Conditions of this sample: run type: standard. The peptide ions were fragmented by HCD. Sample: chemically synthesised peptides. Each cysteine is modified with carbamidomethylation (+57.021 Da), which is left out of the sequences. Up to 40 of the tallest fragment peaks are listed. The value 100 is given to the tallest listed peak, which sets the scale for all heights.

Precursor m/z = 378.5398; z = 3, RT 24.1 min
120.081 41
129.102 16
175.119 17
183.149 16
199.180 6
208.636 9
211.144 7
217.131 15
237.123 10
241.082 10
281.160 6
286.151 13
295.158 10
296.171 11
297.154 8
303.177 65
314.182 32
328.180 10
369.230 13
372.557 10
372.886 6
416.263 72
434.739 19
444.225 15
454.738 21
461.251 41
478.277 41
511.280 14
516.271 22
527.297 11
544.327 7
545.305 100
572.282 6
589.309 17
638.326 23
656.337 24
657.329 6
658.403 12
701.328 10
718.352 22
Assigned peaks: 545.305 y4, 416.263 y3, 303.177 y2, 461.251 b4, 120.081 imm(F), 314.182 b3, 656.337 y5-17, 718.352 b6, 589.309 b5, 175.119 y1, 444.225 b4-17, 286.151 y2-17, 527.297 y4-18, 296.171 b3-18, 295.158 b5^2, 328.180 y5-18^2, 701.328 b6-17, 208.636 y3^2, 297.154 b3-17, 572.282 b5-17
Match: KNAFQELQR - 99%
PTMs: none | Chemical formula: C49H80N16O15 | Theoretical neutral mass: 1132.5989 Da | Precursor error: -1.2 ppm | Intensity explained: 66% | Cleavages seen: 6 of 8 | Neutral mass: 1132.598 Da | Residues whose order the peaks leave open: K1-A3